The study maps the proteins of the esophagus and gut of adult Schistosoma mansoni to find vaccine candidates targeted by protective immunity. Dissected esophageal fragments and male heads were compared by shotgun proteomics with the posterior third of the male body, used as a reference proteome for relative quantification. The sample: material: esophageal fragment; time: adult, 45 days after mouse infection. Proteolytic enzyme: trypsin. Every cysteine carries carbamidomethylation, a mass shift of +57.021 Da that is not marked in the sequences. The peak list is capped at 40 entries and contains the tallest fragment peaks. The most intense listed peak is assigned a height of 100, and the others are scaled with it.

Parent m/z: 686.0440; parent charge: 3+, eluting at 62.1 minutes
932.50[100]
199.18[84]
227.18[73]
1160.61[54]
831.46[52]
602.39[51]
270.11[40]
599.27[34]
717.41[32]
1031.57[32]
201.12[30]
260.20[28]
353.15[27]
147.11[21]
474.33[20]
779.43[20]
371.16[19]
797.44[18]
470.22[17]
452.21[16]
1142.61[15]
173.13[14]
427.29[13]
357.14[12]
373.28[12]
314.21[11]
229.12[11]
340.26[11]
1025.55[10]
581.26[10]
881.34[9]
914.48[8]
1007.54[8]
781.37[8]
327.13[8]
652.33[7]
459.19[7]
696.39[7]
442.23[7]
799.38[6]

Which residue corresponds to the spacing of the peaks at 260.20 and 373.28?
Delta = 113.08; match: leucine or isoleucine (L/I) (residue mass 113.08).

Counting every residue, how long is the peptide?
Its length is 20 residues.

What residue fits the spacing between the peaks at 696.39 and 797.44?
The spacing comes out at 101.05. That corresponds to threonine (T), residue mass 101.05.

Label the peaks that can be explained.
  147.11 y1 +K
  260.20 y2 +L
  373.28 y3 +I
  474.33 y4 +T
  602.39 y6 +GA
  717.41 y7 +D
  831.46 y8 +N
  932.50 y9 +T
  1031.57 y10 +V
  1160.61 y11 +E
  227.18 b2 +IL
  340.26 b3 +L
  427.29 b4 +S
  696.39 b7 +PGD
  797.44 b8 +T
  1025.55 b10 +VE
  1142.61 y11-H2O
  779.43 b8-H2O
  1007.54 b10-H2O
  199.18 a2
  173.13 internal-LS-CO
  201.12 internal-LS
  229.12 internal-VE
  270.11 internal-PGD
  314.21 internal-LLS
  357.14 internal-SPGD
  371.16 internal-PGDT
  470.22 internal-PGDTV
  599.27 internal-PGDTVE

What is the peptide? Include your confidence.
ILLSPGDTVEVTNDGATILK, probability 0.99